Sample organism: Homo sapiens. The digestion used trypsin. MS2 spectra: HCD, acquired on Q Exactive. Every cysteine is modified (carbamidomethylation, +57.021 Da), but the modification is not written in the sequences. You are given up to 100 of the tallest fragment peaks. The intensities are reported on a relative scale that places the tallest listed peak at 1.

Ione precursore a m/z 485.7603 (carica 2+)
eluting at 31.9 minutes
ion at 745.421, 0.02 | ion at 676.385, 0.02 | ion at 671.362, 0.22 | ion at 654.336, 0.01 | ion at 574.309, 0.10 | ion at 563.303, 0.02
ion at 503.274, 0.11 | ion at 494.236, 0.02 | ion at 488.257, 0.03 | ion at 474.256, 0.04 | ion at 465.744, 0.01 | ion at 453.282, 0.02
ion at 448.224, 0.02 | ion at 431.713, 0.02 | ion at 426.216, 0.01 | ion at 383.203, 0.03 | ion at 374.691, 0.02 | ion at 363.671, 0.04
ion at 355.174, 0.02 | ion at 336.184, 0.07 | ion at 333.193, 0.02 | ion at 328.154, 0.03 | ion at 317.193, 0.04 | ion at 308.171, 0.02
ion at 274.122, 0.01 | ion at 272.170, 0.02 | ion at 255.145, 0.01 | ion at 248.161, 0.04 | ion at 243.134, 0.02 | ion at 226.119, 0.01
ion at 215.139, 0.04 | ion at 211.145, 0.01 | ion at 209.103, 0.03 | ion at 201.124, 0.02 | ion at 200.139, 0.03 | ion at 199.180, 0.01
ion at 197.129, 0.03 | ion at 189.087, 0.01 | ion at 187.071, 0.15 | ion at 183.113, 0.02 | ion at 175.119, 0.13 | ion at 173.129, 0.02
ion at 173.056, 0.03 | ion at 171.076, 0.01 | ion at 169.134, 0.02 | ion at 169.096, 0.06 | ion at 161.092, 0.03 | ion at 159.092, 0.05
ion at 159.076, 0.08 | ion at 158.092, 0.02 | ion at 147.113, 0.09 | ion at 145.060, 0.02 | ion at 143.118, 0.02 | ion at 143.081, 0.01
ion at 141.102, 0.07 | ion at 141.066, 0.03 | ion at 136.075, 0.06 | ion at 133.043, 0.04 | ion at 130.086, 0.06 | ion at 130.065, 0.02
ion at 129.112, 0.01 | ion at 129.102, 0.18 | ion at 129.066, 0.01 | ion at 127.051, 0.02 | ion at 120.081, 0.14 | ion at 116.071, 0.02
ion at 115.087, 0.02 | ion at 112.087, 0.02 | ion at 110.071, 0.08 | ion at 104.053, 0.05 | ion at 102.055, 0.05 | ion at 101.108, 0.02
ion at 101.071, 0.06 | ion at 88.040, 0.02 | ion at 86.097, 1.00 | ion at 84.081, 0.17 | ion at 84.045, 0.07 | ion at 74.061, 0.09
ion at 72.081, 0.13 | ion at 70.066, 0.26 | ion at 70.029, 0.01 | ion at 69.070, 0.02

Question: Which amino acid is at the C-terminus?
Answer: Arginine (R).

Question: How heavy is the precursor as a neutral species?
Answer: 969.506 Da, from (m/z − 1.00728) × 2.

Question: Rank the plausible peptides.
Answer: GELPAWAAR - 99%

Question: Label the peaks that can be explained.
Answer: 175.119 is y1 +R; 317.193 is y3 +AA; 503.274 is y4 +W; 574.309 is y5 +A; 671.362 is y6 +P; 336.184 is y6^2; 187.071 is b2 +GE; 158.092 is y1-NH3; 159.076 is a2; 115.087 is internal AA-CO; 141.102 is internal PA-CO; 143.081 is internal AA; 169.096 is internal PA; 211.145 is internal LP; 215.139 is internal EL-CO; 243.134 is internal EL; 355.174 is internal PAW; 426.216 is internal PAWA; 70.066 is imm. P; 84.045 is imm. E-H2O; 86.097 is imm. L/I; 102.055 is imm. E; 112.087 is imm. R-NH3; 159.092 is imm. W

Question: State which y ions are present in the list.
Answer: y1, y3, y4, y5 and y6.

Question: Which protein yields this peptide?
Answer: Prominin-2 (PROM2, Q8N271), residues 713 to 721.

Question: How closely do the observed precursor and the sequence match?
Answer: The m/z calculates to 485.7589, so the error is +2.9 ppm.